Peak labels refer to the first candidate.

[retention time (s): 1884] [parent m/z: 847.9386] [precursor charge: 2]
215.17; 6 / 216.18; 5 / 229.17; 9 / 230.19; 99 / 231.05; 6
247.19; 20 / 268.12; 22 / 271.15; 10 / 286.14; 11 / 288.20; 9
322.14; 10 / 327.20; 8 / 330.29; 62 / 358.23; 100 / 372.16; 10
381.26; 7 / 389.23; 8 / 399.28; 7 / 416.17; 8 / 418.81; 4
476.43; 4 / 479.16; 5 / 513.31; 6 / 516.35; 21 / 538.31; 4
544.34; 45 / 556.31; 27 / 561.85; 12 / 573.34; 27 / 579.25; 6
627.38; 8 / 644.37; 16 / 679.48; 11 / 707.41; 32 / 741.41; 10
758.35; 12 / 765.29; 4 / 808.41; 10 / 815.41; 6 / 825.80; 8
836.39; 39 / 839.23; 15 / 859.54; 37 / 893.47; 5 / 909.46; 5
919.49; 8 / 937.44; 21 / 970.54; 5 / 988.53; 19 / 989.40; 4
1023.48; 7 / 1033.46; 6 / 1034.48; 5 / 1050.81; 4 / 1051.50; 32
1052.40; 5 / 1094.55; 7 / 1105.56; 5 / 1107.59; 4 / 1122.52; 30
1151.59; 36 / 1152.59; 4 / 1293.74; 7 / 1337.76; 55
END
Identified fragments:
  271.15 y2-NH3
  288.20 y2
  330.29 a1
  358.23 b1
  372.16 y3-NH3
  389.23 y3
  476.43 y4
  516.35 a2
  544.34 b2
  556.31 y5-NH3
  573.34 y5
  627.38 y6-NH3
  644.37 y6
  679.48 a3
  707.41 b3
  741.41 y7-NH3
  758.35 y7
  808.41 a4
  836.39 b4
  839.23 prec-H2O²⁺
  859.54 y8
  909.46 a5
  919.49 b5-H2O
  937.44 b5
  970.54 y9-H2O
  988.53 y9
  989.40 y9 iso1
  1023.48 a6
  1033.46 b6-H2O
  1051.50 b6
  1052.40 b6 iso1
  1094.55 a7
  1105.56 b7-NH3
  1122.52 b7
  1151.59 y10
  1152.59 y10 iso1
  1337.76 y11
Peptide call: (tmt)-QWYETNAPSTIR - 0.99
Modified residues: a TMT 6/10/11-plex tag on the N-terminus | Molecular formula: C73[13C]4H116N19[15N]O23 | Monoisotopic mass: 1693.8627 Da | Error: -0.0 ppm | Backbone bonds with an ion: 10 of 11 | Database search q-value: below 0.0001 | From protein: Keratin, type I cytoskeletal 20 (Krt20, Q9D312) | Precursor neutral mass: 1693.863 Da

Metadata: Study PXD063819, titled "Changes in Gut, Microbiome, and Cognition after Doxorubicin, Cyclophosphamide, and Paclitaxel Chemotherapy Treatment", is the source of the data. The sample was obtained from Mus musculus. Protease: trypsin. What were the spectra measured on? Orbitrap Eclipse. Fragments were measured at unit resolution, so match them within 0.5 m/z.